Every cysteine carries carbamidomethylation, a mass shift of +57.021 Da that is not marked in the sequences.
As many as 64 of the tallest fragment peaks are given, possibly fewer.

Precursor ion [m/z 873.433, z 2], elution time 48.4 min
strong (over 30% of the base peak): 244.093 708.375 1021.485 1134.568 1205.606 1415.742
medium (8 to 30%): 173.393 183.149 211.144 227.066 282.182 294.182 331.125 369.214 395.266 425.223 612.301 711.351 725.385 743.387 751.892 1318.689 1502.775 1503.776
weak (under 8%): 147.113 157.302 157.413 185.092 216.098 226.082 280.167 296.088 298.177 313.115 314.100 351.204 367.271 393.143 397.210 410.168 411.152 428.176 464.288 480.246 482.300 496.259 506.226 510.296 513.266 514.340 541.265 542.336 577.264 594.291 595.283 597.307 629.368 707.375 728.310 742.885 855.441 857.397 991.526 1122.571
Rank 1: DQSPLALFYNTAMFK (confidence 99%)
Cleavages seen: 12 of 14; From protein: Multiple sugar-binding protein (msmE, A0A0D8FU92); Species: Ferrimicrobium acidiphilum; Order not shown by the fragments: D1-Q2, F8-Y9
Marked peaks: 147.113 [y1] | 294.182 [y2] | 425.223 [y3] | 496.259 [y4] | 597.307 [y5] | 711.351 [y6] | 1021.485 [y8] | 1134.568 [y9] | 1205.606 [y10] | 1318.689 [y11] | 1415.742 [y12] | 708.375 [y12 2+] | 1502.775 [y13] | 751.892 [y13 2+] | 244.093 [b2] | 331.125 [b3] | 428.176 [b4] | 541.265 [b5] | 612.301 [b6] | 725.385 [b7] | 742.885 [y13-H2O 2+] | 226.082 [b2-H2O] | 227.066 [b2-NH3] | 313.115 [b3-H2O] | 314.100 [b3-NH3] | 410.168 [b4-H2O] | 411.152 [b4-NH3] | 594.291 [b6-H2O] | 707.375 [b7-H2O] | 216.098 [a2] | 513.266 [a5] | 183.149 [internal PL-CO] | 185.092 [internal SP] | 211.144 [internal PL] | 280.167 [internal SPL-H2O] | 282.182 [internal PLA] | 298.177 [internal SPL] | 369.214 [internal SPLA] | 395.266 [internal PLAL] | 542.336 [internal PLALF] | 743.387 [y13-H2O 2+ 13C] | 1503.776 [y13 13C]

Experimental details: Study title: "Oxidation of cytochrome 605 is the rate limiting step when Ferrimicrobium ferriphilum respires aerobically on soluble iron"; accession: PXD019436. The origin of the sample is Ferrimicrobium acidiphilum DSM 19497. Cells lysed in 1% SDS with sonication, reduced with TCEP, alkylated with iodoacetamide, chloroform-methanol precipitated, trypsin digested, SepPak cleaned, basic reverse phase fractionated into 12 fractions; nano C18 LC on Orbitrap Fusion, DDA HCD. Experimental condition: run type: fraction series; strain: DSM 19497; material: cells; fraction: basic reverse phase fraction 05. Proteins were proteolysed with trypsin. These are HCD spectra acquired on Orbitrap Fusion.